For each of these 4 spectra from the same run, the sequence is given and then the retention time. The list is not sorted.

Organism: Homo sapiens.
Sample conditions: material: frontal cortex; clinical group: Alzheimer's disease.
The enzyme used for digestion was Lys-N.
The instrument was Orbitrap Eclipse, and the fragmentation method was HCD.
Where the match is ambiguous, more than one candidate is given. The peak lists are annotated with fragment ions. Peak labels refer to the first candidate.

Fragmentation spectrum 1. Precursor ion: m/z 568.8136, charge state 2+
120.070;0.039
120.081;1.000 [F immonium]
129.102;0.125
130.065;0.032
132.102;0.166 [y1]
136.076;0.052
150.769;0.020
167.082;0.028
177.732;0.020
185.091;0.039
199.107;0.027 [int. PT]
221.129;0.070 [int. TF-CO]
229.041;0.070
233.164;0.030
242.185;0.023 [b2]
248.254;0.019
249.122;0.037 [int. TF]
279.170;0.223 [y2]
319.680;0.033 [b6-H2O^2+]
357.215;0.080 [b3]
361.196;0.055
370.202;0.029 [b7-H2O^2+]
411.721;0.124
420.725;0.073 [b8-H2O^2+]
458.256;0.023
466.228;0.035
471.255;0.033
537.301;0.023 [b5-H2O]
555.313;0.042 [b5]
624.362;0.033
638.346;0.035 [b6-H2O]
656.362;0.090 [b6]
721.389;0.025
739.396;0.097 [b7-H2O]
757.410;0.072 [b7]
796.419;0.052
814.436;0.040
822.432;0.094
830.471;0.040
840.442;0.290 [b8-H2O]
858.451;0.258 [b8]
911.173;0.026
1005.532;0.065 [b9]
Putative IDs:
- KLDPTTTTFL	99%
Elution time: 71.8 minutes

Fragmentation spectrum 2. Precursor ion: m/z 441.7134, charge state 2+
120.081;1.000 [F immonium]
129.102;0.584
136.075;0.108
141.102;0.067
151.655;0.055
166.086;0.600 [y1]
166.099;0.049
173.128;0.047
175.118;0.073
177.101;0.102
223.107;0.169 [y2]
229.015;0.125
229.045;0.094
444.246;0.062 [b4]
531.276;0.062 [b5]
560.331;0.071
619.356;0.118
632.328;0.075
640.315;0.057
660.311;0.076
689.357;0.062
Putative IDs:
- KISDSEGF	99%
Elution time: 33.7 minutes

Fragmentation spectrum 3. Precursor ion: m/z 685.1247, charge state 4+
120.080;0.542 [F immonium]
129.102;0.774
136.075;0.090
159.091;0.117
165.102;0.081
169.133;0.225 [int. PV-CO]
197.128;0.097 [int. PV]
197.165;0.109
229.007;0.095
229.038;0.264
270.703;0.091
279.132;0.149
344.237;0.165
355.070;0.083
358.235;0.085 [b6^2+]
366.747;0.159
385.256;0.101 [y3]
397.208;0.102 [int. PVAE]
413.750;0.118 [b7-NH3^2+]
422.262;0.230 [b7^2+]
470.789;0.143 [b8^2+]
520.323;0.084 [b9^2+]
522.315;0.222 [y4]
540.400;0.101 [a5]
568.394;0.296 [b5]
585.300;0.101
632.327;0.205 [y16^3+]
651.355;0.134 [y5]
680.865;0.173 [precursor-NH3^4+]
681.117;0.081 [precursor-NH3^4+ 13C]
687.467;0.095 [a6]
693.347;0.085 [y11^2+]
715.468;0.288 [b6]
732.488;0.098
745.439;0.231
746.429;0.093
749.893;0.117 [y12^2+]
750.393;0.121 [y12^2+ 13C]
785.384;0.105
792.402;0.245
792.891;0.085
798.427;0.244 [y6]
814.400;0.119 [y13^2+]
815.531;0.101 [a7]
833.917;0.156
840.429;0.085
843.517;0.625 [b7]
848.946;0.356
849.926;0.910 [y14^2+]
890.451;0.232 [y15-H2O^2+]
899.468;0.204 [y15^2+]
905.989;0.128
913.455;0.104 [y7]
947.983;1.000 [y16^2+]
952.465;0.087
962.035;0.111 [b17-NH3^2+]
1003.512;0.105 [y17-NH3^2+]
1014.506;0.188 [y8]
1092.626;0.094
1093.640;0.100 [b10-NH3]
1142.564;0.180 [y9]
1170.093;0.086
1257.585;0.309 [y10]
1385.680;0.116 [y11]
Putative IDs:
- KRALVFQPVAELKDQTDFEHRIP	99%
Elution time: 71.5 minutes

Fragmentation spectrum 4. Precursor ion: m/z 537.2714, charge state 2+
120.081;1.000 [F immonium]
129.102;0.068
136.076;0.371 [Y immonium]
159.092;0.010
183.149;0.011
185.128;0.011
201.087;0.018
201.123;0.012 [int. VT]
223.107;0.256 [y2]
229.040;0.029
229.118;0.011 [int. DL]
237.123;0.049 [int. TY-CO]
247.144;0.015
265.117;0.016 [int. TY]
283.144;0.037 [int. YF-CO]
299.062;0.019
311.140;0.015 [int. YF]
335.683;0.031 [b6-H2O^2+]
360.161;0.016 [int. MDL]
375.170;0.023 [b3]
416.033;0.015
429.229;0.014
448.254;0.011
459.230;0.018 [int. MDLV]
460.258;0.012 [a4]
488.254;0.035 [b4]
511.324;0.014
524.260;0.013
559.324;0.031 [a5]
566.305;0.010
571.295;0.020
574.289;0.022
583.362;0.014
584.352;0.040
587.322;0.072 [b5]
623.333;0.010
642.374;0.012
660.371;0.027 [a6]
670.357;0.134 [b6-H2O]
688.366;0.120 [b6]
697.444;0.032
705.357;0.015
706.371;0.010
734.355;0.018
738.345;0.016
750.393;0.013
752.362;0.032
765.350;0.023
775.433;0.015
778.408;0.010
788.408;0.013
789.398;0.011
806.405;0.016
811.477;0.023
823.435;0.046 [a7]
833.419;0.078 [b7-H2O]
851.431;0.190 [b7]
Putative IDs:
- KMDLVTYFG	99%
Elution time: 82.0 minutes